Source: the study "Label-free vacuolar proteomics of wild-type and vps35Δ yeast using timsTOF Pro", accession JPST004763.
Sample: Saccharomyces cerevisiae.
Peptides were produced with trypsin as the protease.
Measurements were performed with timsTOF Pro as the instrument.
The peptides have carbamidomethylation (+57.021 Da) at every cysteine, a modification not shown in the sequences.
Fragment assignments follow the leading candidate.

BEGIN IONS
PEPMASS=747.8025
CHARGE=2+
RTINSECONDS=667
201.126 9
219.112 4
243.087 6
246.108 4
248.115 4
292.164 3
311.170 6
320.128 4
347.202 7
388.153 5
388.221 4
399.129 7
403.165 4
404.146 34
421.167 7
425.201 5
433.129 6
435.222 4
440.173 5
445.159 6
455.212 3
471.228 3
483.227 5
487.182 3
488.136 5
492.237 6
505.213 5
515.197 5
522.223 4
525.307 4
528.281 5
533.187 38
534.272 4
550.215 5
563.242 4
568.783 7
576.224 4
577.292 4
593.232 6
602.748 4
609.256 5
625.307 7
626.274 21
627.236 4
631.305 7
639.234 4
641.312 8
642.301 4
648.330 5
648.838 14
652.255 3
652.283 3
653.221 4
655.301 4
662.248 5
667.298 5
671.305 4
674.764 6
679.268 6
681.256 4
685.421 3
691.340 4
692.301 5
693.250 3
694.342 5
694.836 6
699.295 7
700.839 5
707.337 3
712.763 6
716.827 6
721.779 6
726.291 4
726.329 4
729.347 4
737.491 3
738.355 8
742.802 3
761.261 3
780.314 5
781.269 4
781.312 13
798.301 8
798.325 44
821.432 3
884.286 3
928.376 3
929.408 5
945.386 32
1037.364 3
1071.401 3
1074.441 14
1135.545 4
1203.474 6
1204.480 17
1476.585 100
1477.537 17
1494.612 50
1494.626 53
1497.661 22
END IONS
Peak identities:
292.164: y2-H2O
403.165: b3-H2O
404.146: b3-NH3
421.167: b3
425.201: y3
522.223: y4-NH3
533.187: b4-NH3
550.215: b4
593.232: y10-H2O++
609.256: y5-NH3
626.274: y5
674.764: y11-H2O++
679.268: b5-H2O
780.314: y7-H2O
781.312: y7-NH3
798.325: y7
928.376: y8-NH3
945.386: y8
1074.441: y9
1203.474: y10
Possible identities:
1. QYEEFGDSNDYK (almost certain, 99%)
Mods: none
Formula: C65H87N15O26
Theoretical neutral mass: 1493.5947 Da
Intensity explained: 30%
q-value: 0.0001